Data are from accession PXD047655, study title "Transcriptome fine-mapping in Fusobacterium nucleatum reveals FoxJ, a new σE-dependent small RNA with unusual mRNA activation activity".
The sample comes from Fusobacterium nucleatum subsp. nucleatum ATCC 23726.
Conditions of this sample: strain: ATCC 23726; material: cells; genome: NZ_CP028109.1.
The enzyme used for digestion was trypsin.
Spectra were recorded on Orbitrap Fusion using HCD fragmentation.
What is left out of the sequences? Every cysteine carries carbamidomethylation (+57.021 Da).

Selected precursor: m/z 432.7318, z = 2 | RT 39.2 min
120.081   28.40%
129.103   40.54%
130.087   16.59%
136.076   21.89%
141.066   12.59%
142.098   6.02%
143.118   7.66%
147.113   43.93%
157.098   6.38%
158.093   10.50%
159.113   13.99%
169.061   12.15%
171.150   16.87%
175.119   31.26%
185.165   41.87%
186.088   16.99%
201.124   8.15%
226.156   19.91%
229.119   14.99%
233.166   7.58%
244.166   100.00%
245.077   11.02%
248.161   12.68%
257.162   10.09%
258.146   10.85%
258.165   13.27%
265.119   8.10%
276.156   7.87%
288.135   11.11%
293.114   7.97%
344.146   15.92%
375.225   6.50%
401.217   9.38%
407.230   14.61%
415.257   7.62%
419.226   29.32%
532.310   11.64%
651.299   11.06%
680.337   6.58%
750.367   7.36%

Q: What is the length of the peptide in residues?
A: It has 8 residues.

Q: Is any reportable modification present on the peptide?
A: Modifications to report: none.

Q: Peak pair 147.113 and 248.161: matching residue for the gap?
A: Observed 101.048, residue mass 101.048, matched to threonine (T).

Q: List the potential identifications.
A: ANFIGNTK
How sure: 0.99

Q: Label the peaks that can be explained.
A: F immonium = 120.081 | y(1)-H2O = 129.103 | y(1)-NH3 = 130.087 | y(1) = 147.113 | a(2) = 158.093 | b(2)-NH3 = 169.061 | b(2) = 186.088 | y(2) = 248.161 | y(5)-NH3^2 = 258.146 | y(4)-H2O = 401.217 | y(4) = 419.226 | y(5) = 532.310

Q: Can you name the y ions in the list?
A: y1, y2, y4 and y5.

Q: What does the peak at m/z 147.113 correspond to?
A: The peak at m/z 147.113 comes from y(1), that is, the last residue (K), charge 1+.